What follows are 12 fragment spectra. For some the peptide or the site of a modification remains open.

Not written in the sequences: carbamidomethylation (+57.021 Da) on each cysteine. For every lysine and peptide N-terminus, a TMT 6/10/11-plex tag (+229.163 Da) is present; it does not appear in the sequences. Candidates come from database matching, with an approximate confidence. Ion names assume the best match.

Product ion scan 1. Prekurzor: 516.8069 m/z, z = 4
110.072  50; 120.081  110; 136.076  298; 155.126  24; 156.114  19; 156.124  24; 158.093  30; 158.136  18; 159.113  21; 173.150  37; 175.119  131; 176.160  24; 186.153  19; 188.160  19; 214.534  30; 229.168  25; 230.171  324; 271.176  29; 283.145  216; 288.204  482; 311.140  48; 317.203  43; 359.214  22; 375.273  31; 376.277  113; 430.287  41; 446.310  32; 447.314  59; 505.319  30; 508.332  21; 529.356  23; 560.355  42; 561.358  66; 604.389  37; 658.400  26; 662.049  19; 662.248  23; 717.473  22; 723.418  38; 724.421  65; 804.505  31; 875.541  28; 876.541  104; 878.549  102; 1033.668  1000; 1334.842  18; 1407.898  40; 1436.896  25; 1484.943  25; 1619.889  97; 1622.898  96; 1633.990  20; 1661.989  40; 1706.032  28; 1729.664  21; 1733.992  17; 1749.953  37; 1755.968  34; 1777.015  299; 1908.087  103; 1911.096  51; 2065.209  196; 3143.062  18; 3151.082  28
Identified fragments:
- 175.119: y1+ +R
- 288.204: y2+ +L
- 359.214: b1+ +E
- 1334.842: b5+
- 1661.989: b8+ +TPE
- 1777.015: b9+ +D
- 158.093: y1-NH3+
- 271.176: y2-NH3+
- 1633.990: a8+
- 120.081: imm. F
- 230.171: tag ion
Assignment: EFKKNTPEDLR (confidence 99%)
Calculated mass: 2063.1984 Da
Order not fixed by the main ion series: F2-N5, T6-E8

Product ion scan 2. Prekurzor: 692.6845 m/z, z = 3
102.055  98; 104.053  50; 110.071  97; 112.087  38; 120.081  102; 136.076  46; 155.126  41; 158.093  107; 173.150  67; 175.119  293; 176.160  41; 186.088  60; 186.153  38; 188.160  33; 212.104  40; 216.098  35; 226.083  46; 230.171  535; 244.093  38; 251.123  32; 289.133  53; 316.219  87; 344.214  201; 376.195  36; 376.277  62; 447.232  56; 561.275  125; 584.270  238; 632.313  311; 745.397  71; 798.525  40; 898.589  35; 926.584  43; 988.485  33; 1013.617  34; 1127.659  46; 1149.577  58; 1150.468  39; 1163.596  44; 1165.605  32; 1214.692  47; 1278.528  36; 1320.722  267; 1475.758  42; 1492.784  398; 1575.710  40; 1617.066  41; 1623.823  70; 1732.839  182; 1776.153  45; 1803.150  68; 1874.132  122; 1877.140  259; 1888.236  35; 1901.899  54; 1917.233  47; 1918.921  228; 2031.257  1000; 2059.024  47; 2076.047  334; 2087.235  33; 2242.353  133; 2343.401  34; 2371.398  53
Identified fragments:
- 175.119: y1+ +R
- 584.270: y4+ +MFM
- 1150.468: y9+
- 1278.528: y10+ +Q
- 1732.839: y12+ +PK
- 344.214: b1+ +N
- 798.525: b3+ +PK
- 926.584: b4+ +Q
- 1013.617: b5+ +S
- 1127.659: b6+ +N
- 1214.692: b7+ +S
- 1492.784: b9+ +YD
- 1623.823: b10+ +M
- 158.093: y1-NH3+
- 289.133: y2-NH3+
- 1475.758: b9-NH3+
- 316.219: a1+
- 898.589: a4+
- 2076.047: parent+
- 104.053: imm. M
- 112.087: imm. R-NH3
- 120.081: imm. F
- 136.076: imm. Y
- 230.171: tag ion
Assignment: NPKQSNSYDMFMR (confidence 99%)
Calculated mass: 2075.0334 Da
Order not fixed by the main ion series: P2-K3, Y8-D9, F11-M12

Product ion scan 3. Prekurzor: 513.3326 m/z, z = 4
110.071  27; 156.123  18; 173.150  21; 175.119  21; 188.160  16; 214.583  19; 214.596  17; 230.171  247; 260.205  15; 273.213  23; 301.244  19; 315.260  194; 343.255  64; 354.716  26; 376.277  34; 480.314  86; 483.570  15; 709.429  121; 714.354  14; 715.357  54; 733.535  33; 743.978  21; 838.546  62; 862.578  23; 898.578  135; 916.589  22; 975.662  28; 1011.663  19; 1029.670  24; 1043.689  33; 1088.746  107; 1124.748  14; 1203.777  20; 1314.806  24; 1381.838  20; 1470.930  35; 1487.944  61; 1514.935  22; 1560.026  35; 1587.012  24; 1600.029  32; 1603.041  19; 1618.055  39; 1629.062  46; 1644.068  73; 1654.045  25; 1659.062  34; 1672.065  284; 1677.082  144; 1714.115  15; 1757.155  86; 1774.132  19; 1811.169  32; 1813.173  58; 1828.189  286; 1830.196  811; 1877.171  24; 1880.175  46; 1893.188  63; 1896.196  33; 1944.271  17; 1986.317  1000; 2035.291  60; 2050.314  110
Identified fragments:
- 376.277: y1+ +K
- 733.535: y2+ +K
- 862.578: y3+ +E
- 975.662: y4+ +L
- 1088.746: y5+ +I
- 1203.777: y6+ +D
- 343.255: b1+ +I
- 1644.068: y8-CH4SO+
- 898.578: b4-CH4SO+
- 1011.663: b5-CH4SO+
- 1124.748: b6-CH4SO+
- 315.260: a1+
- 2050.314: parent+
- 230.171: tag ion
Assignment: IM[Oxidation]KDILEKK (confidence 90%)
Calculated mass: 2049.3043 Da
Order not fixed by the main ion series: M2-K3

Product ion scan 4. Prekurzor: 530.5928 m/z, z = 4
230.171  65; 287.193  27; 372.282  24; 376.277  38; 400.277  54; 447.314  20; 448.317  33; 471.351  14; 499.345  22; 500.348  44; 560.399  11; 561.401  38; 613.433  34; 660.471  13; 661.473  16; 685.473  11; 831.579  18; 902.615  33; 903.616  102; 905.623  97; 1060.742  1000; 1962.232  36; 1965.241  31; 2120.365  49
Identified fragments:
- 376.277: y1+ +K
- 230.171: tag ion
Assignment: SIEIKDELKK (confidence 60%) / something else (confidence 40%)

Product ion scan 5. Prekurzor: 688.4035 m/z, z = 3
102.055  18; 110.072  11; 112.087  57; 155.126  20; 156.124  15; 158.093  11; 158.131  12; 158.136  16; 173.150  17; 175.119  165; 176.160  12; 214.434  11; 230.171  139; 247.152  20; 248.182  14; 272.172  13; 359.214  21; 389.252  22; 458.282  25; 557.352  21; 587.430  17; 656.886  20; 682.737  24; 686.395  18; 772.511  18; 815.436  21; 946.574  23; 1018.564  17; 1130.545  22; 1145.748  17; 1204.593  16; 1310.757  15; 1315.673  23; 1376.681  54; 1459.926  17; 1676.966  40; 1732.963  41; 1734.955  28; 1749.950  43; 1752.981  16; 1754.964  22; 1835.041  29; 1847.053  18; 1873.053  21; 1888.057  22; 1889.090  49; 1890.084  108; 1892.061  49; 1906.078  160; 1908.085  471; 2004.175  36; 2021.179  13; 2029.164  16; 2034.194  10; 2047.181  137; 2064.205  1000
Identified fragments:
- 175.119: y1+ +R
- 1018.564: y6+
- 587.430: b1+ +K
- 772.511: b3+ +AN
- 946.574: b5+ +SS
- 1459.926: b8+ +VGK
- 1889.090: b11+ +WQD
- 158.093: y1-NH3+
- 112.087: imm. R-NH3
- 230.171: tag ion
- 1890.084: b11+ 13C
Assignment: KANSSVGKWQDR (confidence 90%)
Calculated mass: 2062.1892 Da
Order not fixed by the main ion series: A2-N3, G7-K8, W9-D11

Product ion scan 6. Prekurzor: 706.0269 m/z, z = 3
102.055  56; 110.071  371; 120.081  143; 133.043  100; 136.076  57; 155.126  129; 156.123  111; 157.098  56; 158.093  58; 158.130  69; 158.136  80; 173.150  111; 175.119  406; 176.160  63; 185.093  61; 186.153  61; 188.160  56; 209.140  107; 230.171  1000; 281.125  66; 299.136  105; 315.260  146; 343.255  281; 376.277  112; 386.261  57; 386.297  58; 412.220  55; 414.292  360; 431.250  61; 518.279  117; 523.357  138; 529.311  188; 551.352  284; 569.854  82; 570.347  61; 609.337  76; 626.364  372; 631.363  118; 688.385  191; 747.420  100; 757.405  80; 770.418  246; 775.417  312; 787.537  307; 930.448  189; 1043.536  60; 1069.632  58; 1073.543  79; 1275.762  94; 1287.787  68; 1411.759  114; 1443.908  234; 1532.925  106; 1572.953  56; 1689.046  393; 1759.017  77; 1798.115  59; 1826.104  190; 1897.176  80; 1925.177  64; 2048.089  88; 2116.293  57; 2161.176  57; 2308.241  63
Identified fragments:
- 175.119: y1+ +R
- 529.311: y5+
- 626.364: y6+ +P
- 770.418: y8+ +GS
- 930.448: y9+ +C
- 1043.536: y10+ +L
- 431.250: b2+ +NS
- 518.279: b3+ +S
- 631.363: b4+ +L
- 688.385: b5+ +G
- 775.417: b6+ +S
- 1073.543: b9+ +PSN
- 158.093: y1-NH3+
- 609.337: y6-NH3+
- 757.405: b6-H2O+
- 747.420: a6+
- 281.125: int(PSN-H2O)
- 299.136: int(PSN)
- 412.220: int(PSNL)
- 133.043: imm. C(cam)
- 230.171: tag ion
Assignment: NSSLGSPSNLCGSPPGSIR (confidence 99%)
Calculated mass: 2115.0582 Da
Order not fixed by the main ion series: N1-S2, P7-N9, G12-S13, P15-I18

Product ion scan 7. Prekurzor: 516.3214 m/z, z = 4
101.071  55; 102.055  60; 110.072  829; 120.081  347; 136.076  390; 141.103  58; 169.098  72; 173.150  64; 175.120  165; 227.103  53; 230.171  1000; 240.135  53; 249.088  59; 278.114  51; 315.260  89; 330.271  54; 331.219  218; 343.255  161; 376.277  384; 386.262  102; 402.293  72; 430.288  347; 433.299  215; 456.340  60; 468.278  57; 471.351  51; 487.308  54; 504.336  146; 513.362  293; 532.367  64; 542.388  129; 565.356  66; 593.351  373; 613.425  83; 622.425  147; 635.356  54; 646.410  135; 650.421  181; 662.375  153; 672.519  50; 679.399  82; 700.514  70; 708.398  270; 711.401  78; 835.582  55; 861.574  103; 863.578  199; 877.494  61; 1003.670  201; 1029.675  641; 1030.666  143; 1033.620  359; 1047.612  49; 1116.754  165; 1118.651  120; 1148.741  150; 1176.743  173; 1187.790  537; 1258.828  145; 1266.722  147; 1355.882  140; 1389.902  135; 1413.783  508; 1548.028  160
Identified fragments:
- 376.277: y1+ +K
- 504.336: y2+ +Q
- 646.410: y4+ +AA
- 1003.670: y5+ +K
- 1116.754: y6+ +L
- 1187.790: y7+ +A
- 1258.828: y8+ +A
- 1355.882: y9+ +P
- 331.219: b1+ +T
- 430.288: b2+ +V
- 593.351: b3+ +Y
- 487.308: y2-NH3+
- 402.293: a2+
- 565.356: a3+
- 240.135: int(PAA)
- 542.388: int(ALK)
- 613.425: int(AALK)
- 101.071: imm. Q
- 136.076: imm. Y
- 230.171: tag ion
Assignment: TVYNPAALKAAQK (confidence 99%)
Calculated mass: 2061.2555 Da
Order not fixed by the main ion series: none

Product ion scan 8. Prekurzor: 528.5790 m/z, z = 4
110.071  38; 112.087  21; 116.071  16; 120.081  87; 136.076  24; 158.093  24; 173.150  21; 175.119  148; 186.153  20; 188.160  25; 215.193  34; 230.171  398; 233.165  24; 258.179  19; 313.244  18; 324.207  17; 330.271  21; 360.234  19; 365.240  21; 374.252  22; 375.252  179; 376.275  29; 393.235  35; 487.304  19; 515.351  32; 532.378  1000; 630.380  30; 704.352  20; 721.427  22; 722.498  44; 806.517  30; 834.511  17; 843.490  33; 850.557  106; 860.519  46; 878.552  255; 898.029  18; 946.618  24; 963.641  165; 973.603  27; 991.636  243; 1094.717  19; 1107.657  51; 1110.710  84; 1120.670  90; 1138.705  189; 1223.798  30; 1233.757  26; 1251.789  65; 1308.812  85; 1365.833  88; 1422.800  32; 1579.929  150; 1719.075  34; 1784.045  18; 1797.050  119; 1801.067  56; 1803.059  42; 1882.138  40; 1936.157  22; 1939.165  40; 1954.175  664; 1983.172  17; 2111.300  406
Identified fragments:
- 175.119: y1+ +R
- 532.378: y2+ +K
- 324.207: y3++ +D
- 860.519: y6+ +GGV
- 973.603: y7+ +L
- 487.304: y7++
- 1120.670: y8+ +F
- 1233.757: y9+ +I
- 1719.075: y11+ +KQ
- 393.235: b1+ +Y
- 878.552: b3+ +KQ
- 991.636: b4+ +I
- 1138.705: b5+ +F
- 1251.789: b6+ +L
- 1308.812: b7+ +G
- 1365.833: b8+ +G
- 1579.929: b10+ +VD
- 158.093: y1-NH3+
- 515.351: y2-NH3+
- 258.179: y2-NH3++
- 630.380: y3-NH3+
- 843.490: y6-NH3+
- 365.240: a1+
- 722.498: a2+
- 850.557: a3+
- 963.641: a4+
- 1110.710: a5+
- 1223.798: a6+
- 2111.300: parent+
- 112.087: imm. R-NH3
- 120.081: imm. F
- 136.076: imm. Y
- 230.171: tag ion
Assignment: YKQIFLGGVDKR (confidence 99%)
Calculated mass: 2110.2871 Da
Order not fixed by the main ion series: K2-Q3

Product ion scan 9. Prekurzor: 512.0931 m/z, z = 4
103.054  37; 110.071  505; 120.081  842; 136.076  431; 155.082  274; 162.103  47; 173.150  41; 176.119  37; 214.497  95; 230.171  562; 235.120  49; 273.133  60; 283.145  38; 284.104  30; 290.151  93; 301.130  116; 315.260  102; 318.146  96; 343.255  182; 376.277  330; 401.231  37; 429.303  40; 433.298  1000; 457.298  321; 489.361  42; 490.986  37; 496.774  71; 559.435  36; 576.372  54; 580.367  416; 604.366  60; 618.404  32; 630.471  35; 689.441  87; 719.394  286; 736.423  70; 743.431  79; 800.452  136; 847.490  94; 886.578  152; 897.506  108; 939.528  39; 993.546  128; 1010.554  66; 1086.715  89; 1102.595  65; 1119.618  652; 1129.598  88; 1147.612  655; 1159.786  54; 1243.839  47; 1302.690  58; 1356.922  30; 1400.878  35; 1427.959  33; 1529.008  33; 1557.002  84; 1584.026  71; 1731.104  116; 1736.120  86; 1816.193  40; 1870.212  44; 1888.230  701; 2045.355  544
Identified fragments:
- 376.277: y1+ +K
- 489.361: y2+ +I
- 618.404: y3+ +E
- 689.441: y4+ +A
- 1159.786: y6+ +KI
- 886.578: b4+
- 1243.839: b5+ +K
- 1356.922: b6+ +I
- 1427.959: b7+ +A
- 1557.002: b8+ +E
- 559.435: a1+
- 630.471: a2+
- 1529.008: a8+
- 2045.355: parent+
- 230.171: tag ion
Assignment: KALDKIAEIK (confidence 90%)
Calculated mass: 2044.3431 Da
Order not fixed by the main ion series: K1-D4

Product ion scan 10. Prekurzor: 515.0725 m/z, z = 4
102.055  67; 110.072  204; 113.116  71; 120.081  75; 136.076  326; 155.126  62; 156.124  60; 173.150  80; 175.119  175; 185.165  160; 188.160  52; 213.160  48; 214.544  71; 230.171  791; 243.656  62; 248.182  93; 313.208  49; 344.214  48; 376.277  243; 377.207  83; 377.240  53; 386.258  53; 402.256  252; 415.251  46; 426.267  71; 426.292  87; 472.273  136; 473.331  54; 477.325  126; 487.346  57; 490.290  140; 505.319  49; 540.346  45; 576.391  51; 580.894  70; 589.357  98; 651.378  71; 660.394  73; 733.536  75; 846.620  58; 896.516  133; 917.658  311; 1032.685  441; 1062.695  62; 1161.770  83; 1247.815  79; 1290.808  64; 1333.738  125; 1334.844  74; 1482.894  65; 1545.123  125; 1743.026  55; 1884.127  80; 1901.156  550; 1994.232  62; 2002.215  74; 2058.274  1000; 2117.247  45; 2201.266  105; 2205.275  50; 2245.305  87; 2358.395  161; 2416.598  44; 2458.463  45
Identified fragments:
- 376.277: y1+ +K
- 477.325: y2+ +T
- 576.391: y3+ +V
- 1062.695: y5+ +KE
- 1161.770: y6+ +V
- 1290.808: y7+ +E
- 540.346: b3+ +RGP
- 896.516: b6+ +QVE
- 344.214: y4-H2O++
- 426.267: b2-NH3+
- 651.378: b4-NH3+
- 1334.844: b8-H2O+
- 102.055: imm. E
- 230.171: tag ion
Assignment: RGPQVEVKEVTK (confidence 90%)
Calculated mass: 2056.2613 Da
Order not fixed by the main ion series: R1-P3, Q4-V5, K8-E9

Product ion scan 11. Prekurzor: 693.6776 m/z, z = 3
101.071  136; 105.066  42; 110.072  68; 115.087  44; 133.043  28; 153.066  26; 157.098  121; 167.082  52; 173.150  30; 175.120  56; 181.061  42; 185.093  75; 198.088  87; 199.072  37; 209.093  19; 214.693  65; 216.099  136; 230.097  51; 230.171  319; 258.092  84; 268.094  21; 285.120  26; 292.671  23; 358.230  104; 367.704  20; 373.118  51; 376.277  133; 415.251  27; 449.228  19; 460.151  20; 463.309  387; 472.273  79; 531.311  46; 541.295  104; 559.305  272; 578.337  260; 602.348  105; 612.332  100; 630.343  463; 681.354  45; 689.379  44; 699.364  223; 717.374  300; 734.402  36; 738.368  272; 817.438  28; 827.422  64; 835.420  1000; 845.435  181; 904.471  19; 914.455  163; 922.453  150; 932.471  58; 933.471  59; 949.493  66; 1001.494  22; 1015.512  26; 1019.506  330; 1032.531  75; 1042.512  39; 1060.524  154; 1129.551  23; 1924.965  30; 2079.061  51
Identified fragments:
- 376.277: y1+ +K
- 463.309: y2+ +S
- 578.337: y3+ +D
- 738.368: y4+ +C
- 835.420: y5+ +P
- 922.453: y6+ +S
- 1019.506: y7+ +P
- 358.230: b1+ +Q
- 415.251: b2+ +G
- 472.273: b3+ +G
- 559.305: b4+ +S
- 630.343: b5+ +A
- 717.374: b6+ +S
- 845.435: b7+ +Q
- 932.471: b8+ +S
- 1060.524: b9+ +Q
- 1001.494: y7-H2O+
- 1129.551: y8-H2O+
- 541.295: b4-H2O+
- 612.332: b5-H2O+
- 699.364: b6-H2O+
- 827.422: b7-H2O+
- 914.455: b8-H2O+
- 1042.512: b9-H2O+
- 531.311: a4+
- 602.348: a5+
- 689.379: a6+
- 817.438: a7+
- 904.471: a8+
- 1032.531: a9+
- 157.098: int(PS-CO)
- 167.082: int(PS-H2O)
- 185.093: int(PS)
- 198.088: int(SQ-H2O)
- 216.099: int(SQ)
- 230.097: int(PC-CO)
- 258.092: int(PC)
- 373.118: int(PCD)
- 460.151: int(SPCD)
- 101.071: imm. Q
- 133.043: imm. C(cam)
- 230.171: tag ion
- 933.471: b8+ 13C
Assignment: QGGSASQSQPSPCDSK (confidence 99%)
Calculated mass: 2078.0104 Da
Order not fixed by the main ion series: none

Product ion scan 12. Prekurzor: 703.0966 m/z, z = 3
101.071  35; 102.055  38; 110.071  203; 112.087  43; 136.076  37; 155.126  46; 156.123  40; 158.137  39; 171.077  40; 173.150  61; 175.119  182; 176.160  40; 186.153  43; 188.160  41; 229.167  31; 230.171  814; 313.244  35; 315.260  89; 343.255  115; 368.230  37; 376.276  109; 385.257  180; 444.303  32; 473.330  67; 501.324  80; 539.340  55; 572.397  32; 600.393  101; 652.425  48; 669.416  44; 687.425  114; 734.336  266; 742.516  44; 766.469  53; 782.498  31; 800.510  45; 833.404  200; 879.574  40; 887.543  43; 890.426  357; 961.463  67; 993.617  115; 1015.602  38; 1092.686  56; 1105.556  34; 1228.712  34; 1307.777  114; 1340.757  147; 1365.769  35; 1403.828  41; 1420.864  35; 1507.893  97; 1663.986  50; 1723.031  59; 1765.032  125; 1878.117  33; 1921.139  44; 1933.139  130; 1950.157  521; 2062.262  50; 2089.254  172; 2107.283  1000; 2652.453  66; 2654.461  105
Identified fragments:
- 175.119: y1+ +R
- 385.257: y3+ +PL
- 742.516: y4+ +K
- 879.574: y5+ +H
- 993.617: y6+ +N
- 1092.686: y7+ +V
- 1307.777: y9+ +SQ
- 1420.864: y10+ +I
- 1507.893: y11+ +S
- 1663.986: y13+ +GV
- 1765.032: y14+ +T
- 343.255: b1+ +L
- 444.303: b2+ +T
- 501.324: b3+ +G
- 600.393: b4+ +V
- 687.425: b5+ +S
- 800.510: b6+ +I
- 887.543: b7+ +S
- 1015.602: b8+ +Q
- 1228.712: b10+ +VN
- 1365.769: b11+ +H
- 1723.031: b12+ +K
- 368.230: y3-NH3+
- 1403.828: y10-NH3+
- 669.416: b5-H2O+
- 782.498: b6-H2O+
- 315.260: a1+
- 473.330: a3+
- 572.397: a4+
- 2107.283: parent+
- 101.071: imm. Q
- 110.071: imm. H
- 112.087: imm. R-NH3
- 230.171: tag ion
Assignment: LTGVSISQVNHKPLR (confidence 99%)
Calculated mass: 2106.2679 Da
Order not fixed by the main ion series: P13-L14

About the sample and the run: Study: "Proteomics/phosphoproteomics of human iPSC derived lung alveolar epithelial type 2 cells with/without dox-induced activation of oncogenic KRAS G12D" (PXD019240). The material is from Homo sapiens. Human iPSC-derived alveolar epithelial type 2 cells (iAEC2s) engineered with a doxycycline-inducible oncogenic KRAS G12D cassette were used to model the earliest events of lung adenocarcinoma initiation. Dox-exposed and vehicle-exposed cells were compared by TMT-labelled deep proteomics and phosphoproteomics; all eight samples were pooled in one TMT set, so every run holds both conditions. Protein cleavage by trypsin. Data were collected on Q Exactive HF-X. Multiply charged fragments may be listed at their singly charged m/z, since the data were charge-deconvoluted.